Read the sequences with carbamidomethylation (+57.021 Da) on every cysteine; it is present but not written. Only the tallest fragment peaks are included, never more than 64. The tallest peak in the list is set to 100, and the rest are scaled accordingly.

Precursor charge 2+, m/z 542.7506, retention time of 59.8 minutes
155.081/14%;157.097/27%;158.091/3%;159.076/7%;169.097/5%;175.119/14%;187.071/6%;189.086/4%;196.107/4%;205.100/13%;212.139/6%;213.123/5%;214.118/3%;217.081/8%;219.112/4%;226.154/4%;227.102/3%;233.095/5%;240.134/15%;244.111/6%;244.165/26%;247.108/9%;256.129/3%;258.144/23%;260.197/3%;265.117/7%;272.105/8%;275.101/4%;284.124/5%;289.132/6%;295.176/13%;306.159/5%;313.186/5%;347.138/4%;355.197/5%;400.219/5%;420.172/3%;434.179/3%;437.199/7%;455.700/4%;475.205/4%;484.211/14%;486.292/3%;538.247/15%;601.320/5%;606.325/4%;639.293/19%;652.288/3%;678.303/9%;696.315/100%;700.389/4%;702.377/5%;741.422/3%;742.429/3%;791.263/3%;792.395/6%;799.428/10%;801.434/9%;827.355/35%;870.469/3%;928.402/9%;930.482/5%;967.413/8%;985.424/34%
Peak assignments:
m/z 175.119: y1
m/z 306.159: y2
m/z 437.199: y3
m/z 538.247: y4
m/z 639.293: y5
m/z 696.315: y6
m/z 827.355: y7
m/z 928.402: y8
m/z 985.424: y9
m/z 157.097: b2
m/z 258.144: b3
m/z 158.091: y1-NH3
m/z 289.132: y2-NH3
m/z 420.172: y3-NH3
m/z 678.303: y6-H2O
m/z 455.700: y8-H2O²⁺
m/z 967.413: y9-H2O
m/z 484.211: y9-H2O²⁺
m/z 240.134: b3-H2O
m/z 159.076: GT internal
m/z 205.100: TM-CO internal
m/z 233.095: TM internal
m/z 347.138: GTMG internal
Proposed peptide: VGTMGTTMMR (0.99)
Modified residues: none
Chemical formula: C42H77N13O14S3
Bonds covered: 9 of 9
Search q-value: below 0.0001
Protein's organism: Ruegeria pomeroyi
Further peaks fit a co-eluting peptide: GPETVDLEPK, 2+, precursor 542.78. Ions: b2 155.081, y2 244.165, b3 284.124, y4 486.292, y5 601.320, y6 700.389, y7 801.434, y8 930.482

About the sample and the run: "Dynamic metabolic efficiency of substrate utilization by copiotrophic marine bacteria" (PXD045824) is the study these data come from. Species in the dataset: Alteromonas macleodii and Ruegeria pomeroyi DSS-3. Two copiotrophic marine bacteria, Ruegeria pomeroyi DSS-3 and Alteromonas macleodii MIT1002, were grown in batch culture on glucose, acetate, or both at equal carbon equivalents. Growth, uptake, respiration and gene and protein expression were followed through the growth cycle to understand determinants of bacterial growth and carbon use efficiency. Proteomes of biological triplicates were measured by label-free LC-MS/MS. Proteins were cut into peptides with trypsin. The instrument used was Orbitrap Fusion.